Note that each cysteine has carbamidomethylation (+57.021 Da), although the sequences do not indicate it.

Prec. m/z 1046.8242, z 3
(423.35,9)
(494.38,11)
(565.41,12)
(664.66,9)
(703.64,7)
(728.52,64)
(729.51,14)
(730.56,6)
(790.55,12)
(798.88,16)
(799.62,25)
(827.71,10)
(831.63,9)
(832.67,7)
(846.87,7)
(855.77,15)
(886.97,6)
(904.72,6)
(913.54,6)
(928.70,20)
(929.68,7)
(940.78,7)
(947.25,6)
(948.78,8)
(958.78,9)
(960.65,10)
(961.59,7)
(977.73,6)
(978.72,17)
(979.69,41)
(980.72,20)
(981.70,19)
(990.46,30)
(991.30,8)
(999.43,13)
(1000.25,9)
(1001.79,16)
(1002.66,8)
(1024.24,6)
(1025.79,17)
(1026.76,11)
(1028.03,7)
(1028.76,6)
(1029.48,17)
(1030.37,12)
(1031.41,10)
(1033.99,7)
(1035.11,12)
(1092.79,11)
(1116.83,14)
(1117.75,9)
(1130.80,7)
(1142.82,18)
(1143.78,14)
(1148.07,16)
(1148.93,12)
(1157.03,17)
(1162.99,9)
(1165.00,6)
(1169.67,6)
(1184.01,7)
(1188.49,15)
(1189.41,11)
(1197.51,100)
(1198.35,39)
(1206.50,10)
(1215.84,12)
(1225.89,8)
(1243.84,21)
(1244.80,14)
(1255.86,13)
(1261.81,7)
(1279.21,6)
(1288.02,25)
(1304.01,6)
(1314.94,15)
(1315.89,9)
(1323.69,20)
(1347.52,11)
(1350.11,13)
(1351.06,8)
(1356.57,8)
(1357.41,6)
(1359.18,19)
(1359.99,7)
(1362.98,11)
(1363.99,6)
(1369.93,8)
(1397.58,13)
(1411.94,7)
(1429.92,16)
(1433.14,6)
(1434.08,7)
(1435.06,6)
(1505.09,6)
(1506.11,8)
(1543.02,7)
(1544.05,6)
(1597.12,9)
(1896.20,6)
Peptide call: QTVVSDGQYNYNNLLDATVDTVYAAM[+15.9949]EK
Estimated probability: 99%
Competing matches: none close
Modified residues: oxidation on M26; Theoretical neutral mass: 3137.4499 Da; Bond coverage: 17 of 27; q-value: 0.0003; Protein: Glucan endo-1,3-beta-D-glucosidase (SELMODRAFT_234579, D8SMN1); Observed mass: 3137.451 Da; Stretches of unproven order: T2-V4, S5-Q8, Y11-N12, N13-L14, V19-D20, M26-K28
Matched peaks: y3 423.35; y4 494.38; y5 565.41; y6 728.52; y7 827.71; y8 928.70; y10 1142.82; y11 1243.84; y12 1314.94; y13 1429.92; y14 1543.02; y18++ 1024.24; y20++ 1162.99; y24++ 1356.57; y27++ 1506.11; b9 978.72; b10 1092.79; b12 1369.93; b15++ 855.77; b17 1896.20; b17++ 948.78; b18++ 999.43; b21++ 1157.03; b22++ 1206.50; b23++ 1288.02; y9-H2O 1025.79; y11-H2O 1225.89; y13-H2O 1411.94; y23-H2O++ 1304.01; y24-H2O++ 1347.52; b9-H2O 960.65; b15-H2O++ 846.87; b22-H2O++ 1197.51; b25-H2O++ 1350.11; y6 isotope 729.51; y8 isotope 929.68; y9-H2O isotope 1026.76; y10 isotope 1143.78; y11 isotope 1244.80; y12 isotope 1315.89; y14 isotope 1544.05

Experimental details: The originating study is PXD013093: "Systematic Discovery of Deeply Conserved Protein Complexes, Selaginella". Organism: Selaginella moellendorffii. Recorded for this sample: run type: fraction series; material: green tissue; extract: native protein extract, size exclusion chromatography; fraction: SEC fraction 30. Proteolytic enzyme: trypsin. The data come from Orbitrap Fusion Lumos. MS2 resolution: low (0.5 m/z tolerance).